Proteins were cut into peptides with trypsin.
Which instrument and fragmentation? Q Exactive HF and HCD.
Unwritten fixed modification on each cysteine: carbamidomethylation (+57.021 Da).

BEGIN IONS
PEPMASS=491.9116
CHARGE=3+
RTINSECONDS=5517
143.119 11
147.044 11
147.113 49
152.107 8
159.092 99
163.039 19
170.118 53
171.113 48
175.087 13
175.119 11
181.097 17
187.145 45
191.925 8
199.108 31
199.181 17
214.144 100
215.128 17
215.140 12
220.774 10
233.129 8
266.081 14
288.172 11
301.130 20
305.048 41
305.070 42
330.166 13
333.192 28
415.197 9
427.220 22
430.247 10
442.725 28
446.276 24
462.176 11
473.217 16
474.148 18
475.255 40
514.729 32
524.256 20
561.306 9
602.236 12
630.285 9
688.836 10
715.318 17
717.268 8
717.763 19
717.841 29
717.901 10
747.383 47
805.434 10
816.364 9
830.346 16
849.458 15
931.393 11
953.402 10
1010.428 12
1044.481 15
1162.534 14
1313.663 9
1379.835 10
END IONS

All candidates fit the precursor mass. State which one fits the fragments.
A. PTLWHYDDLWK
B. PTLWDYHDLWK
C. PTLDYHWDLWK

C.

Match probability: 0.99
What each peak is:
y1 147.113
Imm-W 159.092
a2 171.113
b2-18 181.097
b2 199.108
y3-17^2+ 215.128
int(TLD) 330.166
y2 333.192
int(WDL) 415.197
b4 427.220
y6^2+ 442.725
y3 446.276
b8^2+ 514.729
y7^2+ 524.256
y4 561.306
int(DYHW) 602.236
y10^2+ 688.836
y5 747.383
b8-18 1010.428
y8 1162.534